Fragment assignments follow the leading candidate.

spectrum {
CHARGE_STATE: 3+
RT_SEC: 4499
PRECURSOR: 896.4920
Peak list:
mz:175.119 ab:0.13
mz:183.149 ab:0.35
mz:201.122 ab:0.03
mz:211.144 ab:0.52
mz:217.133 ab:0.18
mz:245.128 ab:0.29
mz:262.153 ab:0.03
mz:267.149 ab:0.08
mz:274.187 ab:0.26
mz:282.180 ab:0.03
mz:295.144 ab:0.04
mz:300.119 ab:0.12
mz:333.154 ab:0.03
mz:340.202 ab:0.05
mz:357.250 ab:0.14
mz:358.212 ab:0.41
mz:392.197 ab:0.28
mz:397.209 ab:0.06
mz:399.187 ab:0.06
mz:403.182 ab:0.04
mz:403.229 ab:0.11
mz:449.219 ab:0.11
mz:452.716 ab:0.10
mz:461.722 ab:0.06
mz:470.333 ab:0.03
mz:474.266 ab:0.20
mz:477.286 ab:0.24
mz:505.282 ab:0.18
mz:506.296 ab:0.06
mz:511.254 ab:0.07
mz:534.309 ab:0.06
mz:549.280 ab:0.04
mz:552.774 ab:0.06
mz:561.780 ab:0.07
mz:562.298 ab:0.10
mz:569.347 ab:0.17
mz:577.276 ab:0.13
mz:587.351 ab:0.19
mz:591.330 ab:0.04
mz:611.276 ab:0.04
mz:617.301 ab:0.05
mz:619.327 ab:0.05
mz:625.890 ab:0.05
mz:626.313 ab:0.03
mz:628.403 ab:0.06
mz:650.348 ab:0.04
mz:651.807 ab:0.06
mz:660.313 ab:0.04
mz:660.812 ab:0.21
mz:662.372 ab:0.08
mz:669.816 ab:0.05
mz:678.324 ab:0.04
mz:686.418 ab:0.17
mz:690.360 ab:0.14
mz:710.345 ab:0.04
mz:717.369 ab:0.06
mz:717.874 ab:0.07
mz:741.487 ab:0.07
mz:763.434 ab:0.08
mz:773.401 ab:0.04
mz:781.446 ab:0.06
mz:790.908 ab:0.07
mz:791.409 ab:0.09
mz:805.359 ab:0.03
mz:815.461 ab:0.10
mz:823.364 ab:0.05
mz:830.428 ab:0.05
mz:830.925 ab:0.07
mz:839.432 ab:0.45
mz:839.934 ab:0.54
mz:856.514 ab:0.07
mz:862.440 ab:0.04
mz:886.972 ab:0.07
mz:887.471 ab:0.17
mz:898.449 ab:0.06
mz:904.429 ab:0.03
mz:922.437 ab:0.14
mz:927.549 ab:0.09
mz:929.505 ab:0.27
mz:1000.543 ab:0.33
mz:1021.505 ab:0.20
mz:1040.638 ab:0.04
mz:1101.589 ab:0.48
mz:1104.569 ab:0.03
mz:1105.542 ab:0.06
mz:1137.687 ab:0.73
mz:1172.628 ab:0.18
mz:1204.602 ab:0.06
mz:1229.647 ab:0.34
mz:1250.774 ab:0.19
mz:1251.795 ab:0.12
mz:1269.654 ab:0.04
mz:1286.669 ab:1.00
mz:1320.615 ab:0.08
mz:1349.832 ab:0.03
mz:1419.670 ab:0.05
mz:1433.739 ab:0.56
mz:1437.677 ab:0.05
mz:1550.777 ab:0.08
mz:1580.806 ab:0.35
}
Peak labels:
y(11)	1137.687
b(14)-H2O 2+	660.812
b(11)	1021.505
y(12)	1250.774
y(11) 2+	569.347
b(10)	922.437
y(3)	357.250
b(10)-H2O 2+	452.716
y(9)	927.549
b(14)-H2O	1320.615
b(16)	1550.777
b(12) 2+	561.780
y(7)	741.487
b(11) 2+	511.254
y(8)	856.514
b(10) 2+	461.722
y(6)	628.403
b(12)-H2O 2+	552.774
PLAD internal	397.209
y(12) 2+	625.890
b(13)-H2O 2+	617.301
b(14) 2+	669.816
b(9)	823.364
y(10)	1040.638
b(9)-H2O 2+	403.182
b(15)-H2O 2+	710.345
b(10)-H2O	904.429
y(4)	470.333
PLA internal	282.180
b(9)-H2O	805.359
y(13)	1349.832
Candidate: SHGGPASQTVVTESVLPLADLGTLPLK (secure, 99%)
PTMs: none
Formula: C119H199N31O39
Calculated monoisotopic mass: 2686.4541 Da
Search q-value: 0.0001
Protein match: Sll0529 protein (sll0529, Q55517)
Protein positions: 352-378
Measured neutral mass: 2686.454 Da
Likely co-fragmented peptide: LPFFGGATANEVLAEVR, charge 2, m/z 895.97; its peaks: y(1) 175.119, b(2) 211.144, y(2) 274.187, b(3) 358.212, y(3) 403.229, y(4) 474.266, b(4) 505.282, b(5) 562.298, y(5) 587.351, b(6) 619.327, y(6) 686.418, b(7) 690.360, b(8) 791.409, y(7) 815.461, b(9) 862.440, y(8) 929.505, y(9) 1000.543, y(10) 1101.589, y(11) 1172.628, b(12) 1204.602, y(12) 1229.647, y(13) 1286.669, y(14) 1433.739, y(15) 1580.806

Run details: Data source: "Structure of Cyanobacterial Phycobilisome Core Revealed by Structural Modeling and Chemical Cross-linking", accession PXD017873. Sample origin: Synechocystis sp. PCC 6803 substr. GT-S. Recorded for this sample: treatment: BS3 chemical cross-linking. Proteolysis: trypsin. Instrument | Q Exactive HF.